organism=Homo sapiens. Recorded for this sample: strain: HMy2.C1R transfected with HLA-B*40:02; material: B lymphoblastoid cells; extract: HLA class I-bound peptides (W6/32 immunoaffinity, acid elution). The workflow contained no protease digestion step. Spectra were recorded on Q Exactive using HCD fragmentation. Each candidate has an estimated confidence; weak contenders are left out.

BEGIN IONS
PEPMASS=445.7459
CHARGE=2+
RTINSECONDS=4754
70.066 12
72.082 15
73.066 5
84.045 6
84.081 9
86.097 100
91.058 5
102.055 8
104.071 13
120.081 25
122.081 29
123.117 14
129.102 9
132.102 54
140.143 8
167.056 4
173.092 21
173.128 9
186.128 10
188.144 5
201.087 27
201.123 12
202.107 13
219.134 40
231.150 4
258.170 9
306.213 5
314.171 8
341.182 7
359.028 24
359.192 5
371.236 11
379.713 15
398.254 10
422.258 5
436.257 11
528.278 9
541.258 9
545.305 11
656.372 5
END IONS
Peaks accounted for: 132.102: y1; 219.134: y2; 201.087: b2; 314.171: b3; 201.123: y2-H2O; 541.258: b6-H2O; 173.092: a2; 359.192: LSGT internal; 84.045: E-H2O immonium; 86.097: L/I immonium; 102.055: E immonium
Top candidate: AELSGTLSL
Estimated confidence: fairly confident
Molecular formula: C38H67N9O15 | Calculated mass: 889.4757 Da | Mass error: +1.8 ppm | Explained intensity: 48% | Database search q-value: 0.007 | Protein's organism: Homo sapiens | Order taken from the database: A1-E2, S4-L7